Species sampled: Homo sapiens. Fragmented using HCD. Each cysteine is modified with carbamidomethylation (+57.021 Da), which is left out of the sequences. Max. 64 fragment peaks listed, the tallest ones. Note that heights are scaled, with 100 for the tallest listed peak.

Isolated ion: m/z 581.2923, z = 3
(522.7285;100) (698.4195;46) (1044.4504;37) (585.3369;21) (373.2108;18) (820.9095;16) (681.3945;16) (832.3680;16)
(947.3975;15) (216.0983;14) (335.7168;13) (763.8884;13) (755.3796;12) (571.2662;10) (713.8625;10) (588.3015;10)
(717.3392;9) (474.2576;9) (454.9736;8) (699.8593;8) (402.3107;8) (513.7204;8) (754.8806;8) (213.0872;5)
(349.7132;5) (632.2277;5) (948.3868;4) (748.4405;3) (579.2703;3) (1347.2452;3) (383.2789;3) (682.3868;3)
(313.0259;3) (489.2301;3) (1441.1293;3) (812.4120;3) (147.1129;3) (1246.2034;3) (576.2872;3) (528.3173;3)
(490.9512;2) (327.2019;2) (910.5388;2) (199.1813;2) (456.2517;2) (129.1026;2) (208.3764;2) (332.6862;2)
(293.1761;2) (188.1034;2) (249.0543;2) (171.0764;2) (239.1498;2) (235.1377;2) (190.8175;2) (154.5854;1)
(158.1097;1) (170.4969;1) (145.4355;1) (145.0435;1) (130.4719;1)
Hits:
1. EDVKLLPDDENTPEK - very likely
Formula: C74H120N18O30
Calculated monoisotopic mass: 1740.8418 Da
Error: +7.6 ppm
Source protein: Recoverin (RCVRN, P35243)
Observed mass: 1740.855 Da
Residues the ladder does not order: E1-V3, K4-L5, P13-E14
Ions assigned:
(522.7285;100)(y9²⁺) (698.4195;46)(b6) (1044.4504;37)(y9) (585.3369;21)(?) (373.2108;18)(y3) (820.9095;16)(?) (681.3945;16)(?) (832.3680;16)(y7)
(947.3975;15)(y8) (216.0983;14)(NT internal) (335.7168;13)(?) (763.8884;13)(?) (755.3796;12)(?) (571.2662;10)(y5-NH3) (713.8625;10)(?) (588.3015;10)(y5)
(717.3392;9)(y6) (474.2576;9)(y4) (454.9736;8)(?) (699.8593;8)(y12²⁺) (402.3107;8)(?) (513.7204;8)(y9-H2O²⁺) (754.8806;8)(?) (213.0872;5)(PD internal)
(349.7132;5)(b6²⁺) (632.2277;5)(?) (948.3868;4)(?) (748.4405;3)(?) (579.2703;3)(y10²⁺) (1347.2452;3)(?) (383.2789;3)(?) (682.3868;3)(?)
(313.0259;3)(?) (489.2301;3)(?) (1441.1293;3)(?) (812.4120;3)(?) (147.1129;3)(y1) (1246.2034;3)(?) (576.2872;3)(?) (528.3173;3)(?)
(490.9512;2)(?) (327.2019;2)(?) (910.5388;2)(?) (199.1813;2)(?) (456.2517;2)(y4-H2O) (129.1026;2)(y1-H2O) (208.3764;2)(?) (332.6862;2)(?)
(293.1761;2)(?) (188.1034;2)(NT-CO internal) (249.0543;2)(?) (171.0764;2)(?) (239.1498;2)(?) (235.1377;2)(?) (190.8175;2)(?) (154.5854;1)(?)
(158.1097;1)(?) (170.4969;1)(?) (145.4355;1)(?) (145.0435;1)(?) (130.4719;1)(?)